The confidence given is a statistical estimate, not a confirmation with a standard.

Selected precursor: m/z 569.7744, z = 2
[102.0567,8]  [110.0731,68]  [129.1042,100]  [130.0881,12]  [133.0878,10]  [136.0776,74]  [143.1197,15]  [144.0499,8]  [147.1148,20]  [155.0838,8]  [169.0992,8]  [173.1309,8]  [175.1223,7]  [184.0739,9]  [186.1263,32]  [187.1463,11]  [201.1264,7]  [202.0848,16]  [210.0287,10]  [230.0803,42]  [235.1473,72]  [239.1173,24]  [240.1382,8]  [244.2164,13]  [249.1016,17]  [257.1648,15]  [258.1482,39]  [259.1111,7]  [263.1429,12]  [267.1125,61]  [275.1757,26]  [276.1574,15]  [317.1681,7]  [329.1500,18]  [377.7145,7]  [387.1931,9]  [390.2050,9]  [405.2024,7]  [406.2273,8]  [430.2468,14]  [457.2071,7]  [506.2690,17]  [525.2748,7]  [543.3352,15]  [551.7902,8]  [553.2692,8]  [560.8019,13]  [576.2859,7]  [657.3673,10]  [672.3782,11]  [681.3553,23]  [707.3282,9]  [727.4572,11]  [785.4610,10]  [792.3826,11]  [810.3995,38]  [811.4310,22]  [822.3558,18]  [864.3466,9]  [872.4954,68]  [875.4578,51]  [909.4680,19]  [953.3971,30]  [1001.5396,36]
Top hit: NDVELYEEK (prob. 99%)
PTMs: none | Molecular formula: C49H75N11O20 | Mass error: +13.4 ppm | Explained intensity: 35% | Protein match: Chromosome partition protein Smc (smc, A0AAW9JV18) | Organism: Carnobacterium maltaromaticum | Residues the ladder does not order: N1-D2, L5-Y6
Assignments:
- 147.1148: y1
- 276.1574: y2
- 405.2024: y3
- 681.3553: y5
- 810.3995: y6
- 909.4680: y7
- 230.0803: b2
- 329.1500: b3
- 129.1042: y1-H2O
- 130.0881: y1-NH3
- 258.1482: y2-H2O
- 387.1931: y3-H2O
- 792.3826: y6-H2O
- 553.2692: b5-H2O
- 202.0848: a2
- 102.0567: imm. E
- 136.0776: imm. Y
Probably mixed in: HESLELPASR [z=2] - y1 175.1223, b2 267.1125, y4 430.2468, y5 543.3352, y6 672.3782, y7 785.4610, y8 872.4954, y9 1001.5396

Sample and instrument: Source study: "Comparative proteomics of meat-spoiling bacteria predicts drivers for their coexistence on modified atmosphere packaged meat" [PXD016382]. Sample conditions: material: bacterial cells; medium: meat simulation medium; time: exponential growth phase. Digestion: trypsin. Which instrument and fragmentation? Q Exactive HF-X and HCD.